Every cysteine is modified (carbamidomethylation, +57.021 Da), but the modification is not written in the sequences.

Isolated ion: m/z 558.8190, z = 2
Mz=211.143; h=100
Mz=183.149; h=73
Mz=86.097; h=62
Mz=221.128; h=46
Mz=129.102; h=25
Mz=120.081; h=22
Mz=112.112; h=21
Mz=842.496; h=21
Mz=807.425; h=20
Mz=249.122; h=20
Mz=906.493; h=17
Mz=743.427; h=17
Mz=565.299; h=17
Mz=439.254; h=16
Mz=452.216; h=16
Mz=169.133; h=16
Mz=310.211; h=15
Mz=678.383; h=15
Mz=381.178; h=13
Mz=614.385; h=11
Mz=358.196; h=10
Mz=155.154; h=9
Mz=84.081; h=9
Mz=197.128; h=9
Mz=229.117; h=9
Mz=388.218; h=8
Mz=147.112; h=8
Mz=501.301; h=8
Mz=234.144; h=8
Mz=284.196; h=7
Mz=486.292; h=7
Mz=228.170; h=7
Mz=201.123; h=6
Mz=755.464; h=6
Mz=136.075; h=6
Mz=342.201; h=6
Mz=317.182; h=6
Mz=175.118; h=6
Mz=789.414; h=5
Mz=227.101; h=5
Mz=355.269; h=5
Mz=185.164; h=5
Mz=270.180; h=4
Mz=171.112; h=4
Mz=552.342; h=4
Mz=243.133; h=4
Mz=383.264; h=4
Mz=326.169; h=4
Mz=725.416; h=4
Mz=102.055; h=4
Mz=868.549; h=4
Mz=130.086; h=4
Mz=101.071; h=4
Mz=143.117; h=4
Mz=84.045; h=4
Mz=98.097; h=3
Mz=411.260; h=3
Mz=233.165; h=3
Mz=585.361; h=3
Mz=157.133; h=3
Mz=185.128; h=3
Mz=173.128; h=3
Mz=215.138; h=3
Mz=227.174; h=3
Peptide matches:
#1 [Delta:H(2)C(2)]-LAVELLAM[Oxidation]SK (0.90)
Modified residues: an acetaldehyde adduct on the N-terminus and oxidation on M8; Precursor error: -2.3 ppm; Share of listed intensity explained: 72%; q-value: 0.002; Precursor neutral mass: 1115.623 Da; Order not fixed by the main ion series: L1-A2
Peak identities:
Mz=211.143; h=100; ann=b2+
Mz=183.149; h=73; ann=a2+
Mz=86.097; h=62; ann=immonium L/I
Mz=221.128; h=46; ann=unknown
Mz=129.102; h=25; ann=y1-H2O+
Mz=120.081; h=22; ann=unknown
Mz=112.112; h=21; ann=a1+
Mz=842.496; h=21; ann=y8-CH4SO+
Mz=807.425; h=20; ann=y7+
Mz=249.122; h=20; ann=unknown
Mz=906.493; h=17; ann=y8+
Mz=743.427; h=17; ann=y7-CH4SO+
Mz=565.299; h=17; ann=y5+
Mz=439.254; h=16; ann=b4+
Mz=452.216; h=16; ann=y4+
Mz=169.133; h=16; ann=unknown
Mz=310.211; h=15; ann=b3+
Mz=678.383; h=15; ann=y6+
Mz=381.178; h=13; ann=y3+
Mz=614.385; h=11; ann=y6-CH4SO+
Mz=358.196; h=10; ann=unknown
Mz=155.154; h=9; ann=unknown
Mz=84.081; h=9; ann=immonium K-NH3
Mz=197.128; h=9; ann=unknown
Mz=229.117; h=9; ann=int. VE
Mz=388.218; h=8; ann=y4-CH4SO+
Mz=147.112; h=8; ann=y1+
Mz=501.301; h=8; ann=y5-CH4SO+
Mz=234.144; h=8; ann=y2+
Mz=284.196; h=7; ann=unknown
Mz=486.292; h=7; ann=unknown
Mz=228.170; h=7; ann=unknown
Mz=201.123; h=6; ann=int. VE-CO
Mz=755.464; h=6; ann=unknown
Mz=136.075; h=6; ann=unknown
Mz=342.201; h=6; ann=int. VEL
Mz=317.182; h=6; ann=y3-CH4SO+
Mz=175.118; h=6; ann=unknown
Mz=789.414; h=5; ann=y7-H2O+
Mz=227.101; h=5; ann=unknown
Mz=355.269; h=5; ann=unknown
Mz=185.164; h=5; ann=unknown
Mz=270.180; h=4; ann=unknown
Mz=171.112; h=4; ann=int. AV
Mz=552.342; h=4; ann=b5+
Mz=243.133; h=4; ann=int. EL
Mz=383.264; h=4; ann=unknown
Mz=326.169; h=4; ann=unknown
Mz=725.416; h=4; ann=unknown
Mz=102.055; h=4; ann=immonium E
Mz=868.549; h=4; ann=unknown
Mz=130.086; h=4; ann=y1-NH3+
Mz=101.071; h=4; ann=unknown
Mz=143.117; h=4; ann=int. AV-CO
Mz=84.045; h=4; ann=immonium E-H2O
Mz=98.097; h=3; ann=unknown
Mz=411.260; h=3; ann=a4+
Mz=233.165; h=3; ann=unknown
Mz=585.361; h=3; ann=unknown
Mz=157.133; h=3; ann=int. LA-CO
Mz=185.128; h=3; ann=int. LA
Mz=173.128; h=3; ann=unknown
Mz=215.138; h=3; ann=int. EL-CO
Mz=227.174; h=3; ann=int. LL

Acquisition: Digestion enzyme: trypsin. The instrument in this experiment was Q Exactive Plus; ions were fragmented by HCD.